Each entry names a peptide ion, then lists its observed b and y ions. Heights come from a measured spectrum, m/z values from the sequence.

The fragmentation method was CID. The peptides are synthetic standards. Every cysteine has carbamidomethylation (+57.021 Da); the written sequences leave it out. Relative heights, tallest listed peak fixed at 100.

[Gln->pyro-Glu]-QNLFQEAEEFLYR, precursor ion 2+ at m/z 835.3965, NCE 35
338.182=78 (y2+)
339.166=24 (b3+)
428.714=11 (y6++)
451.266=44 (y3+)
464.232=3 (y7++)
486.235=29 (b4+)
528.753=6 (y8++)
592.783=6 (y9++)
598.335=66 (y4+)
614.293=24 (b5+)
666.317=29 (y10++)
722.859=100 (y11++)
727.377=56 (y5+)
743.336=69 (b6+)
779.880=47 (y12++)
814.373=83 (b7+)
856.420=38 (y6+)
927.457=66 (y7+)
943.416=24 (b8+)
1056.500=65 (y8+)
1072.458=39 (b9+)
1184.558=33 (y9+)
1219.527=49 (b10+)
1331.627=5 (y10+)
1332.611=55 (b11+)
1444.711=3 (y11+)
1495.674=26 (b12+)

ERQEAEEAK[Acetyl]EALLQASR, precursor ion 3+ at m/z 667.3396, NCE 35
262.151=19 (y2+)
272.130=2 (b4++)
286.151=1 (b2+)
287.669=2 (y5++)
333.188=20 (y3+)
344.211=2 (y6++)
372.170=1 (b6++)
379.730=2 (y7++)
414.210=3 (b3+)
444.251=4 (y8++)
461.247=49 (y4+)
472.209=3 (b8++)
529.304=3 (y9++)
543.252=3 (b4+)
557.262=17 (b9++)
564.822=2 (y10++)
574.331=43 (y5+)
614.289=9 (b5+)
621.784=19 (b10++)
629.344=7 (y11++)
657.302=65 (b11++)
687.415=18 (y6+)
693.865=2 (y12++)
713.844=78 (b12++)
743.332=1 (b6+)
758.452=14 (y7+)
770.386=69 (b13++)
834.415=38 (b14++)
857.934=3 (y15++)
869.934=100 (b15++)
872.374=3 (b7+)
887.495=17 (y8+)
913.450=48 (b16++)
943.412=2 (b8+)
1057.600=2 (y9+)
1113.517=3 (b9+)
1313.597=2 (b11+)

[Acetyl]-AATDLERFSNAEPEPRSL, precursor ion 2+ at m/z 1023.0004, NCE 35
401.167=2 (b4+)
472.288=100 (y4+)
506.757=4 (y9++)
514.251=3 (b5+)
550.273=1 (y10++)
601.330=3 (y5+)
643.293=2 (b6+)
698.383=77 (y6+)
701.857=23 (y12++)
722.839=1 (b13++)
766.379=15 (y13++)
799.394=7 (b7+)
822.921=84 (y14++)
827.426=5 (y7+)
880.434=5 (y15++)
898.463=7 (y8+)
913.937=16 (b16++)
930.958=5 (y16++)
946.463=4 (b8+)
957.453=10 (b17++)
966.477=61 (y17++)
1012.506=3 (y9+)
1033.495=2 (b9+)
1099.538=9 (y10+)
1147.538=6 (b10+)
1218.575=10 (b11+)
1246.606=13 (y11+)
1347.618=91 (b12+)
1444.670=2 (b13+)
1573.713=73 (b14+)

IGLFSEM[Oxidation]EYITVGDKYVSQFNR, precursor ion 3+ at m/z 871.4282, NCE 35
284.197=2 (b3+)
431.265=2 (b4+)
521.277=2 (y8++)
564.289=1 (y4+)
607.302=8 (y10++)
651.321=5 (y5+)
656.836=4 (y11++)
707.360=11 (y12++)
750.389=5 (y6+)
763.902=4 (y13++)
794.375=1 (b7+)
845.433=10 (y14++)
850.416=16 (b15++)
909.955=5 (y15++)
913.453=5 (y7+)
923.418=2 (b8+)
931.948=1 (b16++)
981.482=2 (b17++)
983.472=17 (y16++)
1024.998=1 (b18++)
1041.548=3 (y8+)
1047.994=26 (y17++)
1086.481=4 (b9+)
1091.510=100 (y18++)
1156.575=6 (y9+)
1165.044=62 (y19++)
1199.565=2 (b10+)
1213.596=4 (y10+)
1219.583=2 (b21++)
1221.586=5 (y20++)
1250.097=12 (y21++)
1413.712=1 (y12+)

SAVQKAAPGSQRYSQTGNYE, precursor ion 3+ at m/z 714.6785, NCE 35
311.124=15 (y2+)
425.167=4 (y3+)
482.188=6 (y4+)
514.298=2 (b5+)
583.236=24 (y5+)
585.336=6 (b6+)
591.323=20 (b12++)
656.373=30 (b7+)
672.855=15 (b13++)
695.305=2 (y12++)
743.831=30 (y13++)
779.350=6 (y14++)
780.400=85 (b15++)
798.326=6 (y7+)
830.924=46 (b16++)
859.434=15 (b17++)
916.456=100 (b18++)
942.945=6 (y17++)
961.390=6 (y8+)
992.480=2 (y18++)
997.988=81 (b19++)

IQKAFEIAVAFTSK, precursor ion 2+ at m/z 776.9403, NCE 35
234.145=1 (y2+)
242.150=8 (b2+)
335.193=7 (y3+)
370.245=6 (b3+)
441.282=19 (b4+)
482.261=12 (y4+)
483.269=4 (y9++)
536.313=2 (b10++)
553.298=20 (y5+)
588.350=9 (b5+)
652.366=15 (y6+)
656.369=100 (y12++)
660.372=3 (b12++)
703.888=2 (b13++)
717.393=11 (b6+)
720.398=10 (y13++)
723.404=27 (y7+)
830.477=13 (b7+)
836.488=23 (y8+)
901.514=8 (b8+)
965.530=26 (y9+)
1000.583=13 (b9+)
1071.620=9 (b10+)
1112.599=52 (y10+)
1183.636=57 (y11+)
1218.688=6 (b11+)
1311.731=30 (y12+)
1319.736=2 (b12+)
1406.768=1 (b13+)